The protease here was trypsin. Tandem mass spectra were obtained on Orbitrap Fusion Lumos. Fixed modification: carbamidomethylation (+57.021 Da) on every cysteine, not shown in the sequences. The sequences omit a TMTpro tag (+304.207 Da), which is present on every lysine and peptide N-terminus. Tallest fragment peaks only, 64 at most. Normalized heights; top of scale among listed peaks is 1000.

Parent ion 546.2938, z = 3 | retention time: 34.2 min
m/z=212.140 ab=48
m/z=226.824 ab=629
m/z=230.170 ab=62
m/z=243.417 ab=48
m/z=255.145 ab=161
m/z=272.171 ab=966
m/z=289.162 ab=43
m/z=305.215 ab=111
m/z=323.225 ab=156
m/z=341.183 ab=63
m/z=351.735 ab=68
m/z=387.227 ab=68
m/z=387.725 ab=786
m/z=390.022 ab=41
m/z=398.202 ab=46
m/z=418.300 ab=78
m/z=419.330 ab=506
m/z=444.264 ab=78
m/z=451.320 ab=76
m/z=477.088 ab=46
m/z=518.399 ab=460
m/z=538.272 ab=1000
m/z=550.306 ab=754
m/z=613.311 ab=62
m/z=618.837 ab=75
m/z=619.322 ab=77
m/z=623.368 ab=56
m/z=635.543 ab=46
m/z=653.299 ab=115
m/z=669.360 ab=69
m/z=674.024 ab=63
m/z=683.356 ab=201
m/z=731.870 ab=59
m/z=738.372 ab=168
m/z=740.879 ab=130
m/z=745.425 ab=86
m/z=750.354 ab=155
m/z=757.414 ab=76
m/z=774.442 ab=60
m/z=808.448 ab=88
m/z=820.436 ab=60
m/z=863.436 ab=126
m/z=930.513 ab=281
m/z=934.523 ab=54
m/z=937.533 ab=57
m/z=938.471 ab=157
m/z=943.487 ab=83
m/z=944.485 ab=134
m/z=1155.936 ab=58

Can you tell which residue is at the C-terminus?
Arginine (R).

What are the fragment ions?
m/z 272.171: y2
m/z 538.272: y4
m/z 653.299: y5
m/z 750.354: y6
m/z 863.436: y7
m/z 774.442: b4
m/z 387.725: b4++
m/z 444.264: b5++
m/z 550.306: b7++
m/z 618.837: b8++
m/z 683.356: b9++
m/z 255.145: y2-NH3
m/z 757.414: b4-NH3
m/z 305.215: intact tag

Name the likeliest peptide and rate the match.
TRPDLPN[Deamidated]HEPR
Conf.: very high, 98%
Could also be: none in contention

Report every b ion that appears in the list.
b4, b5, b7, b8 and b9.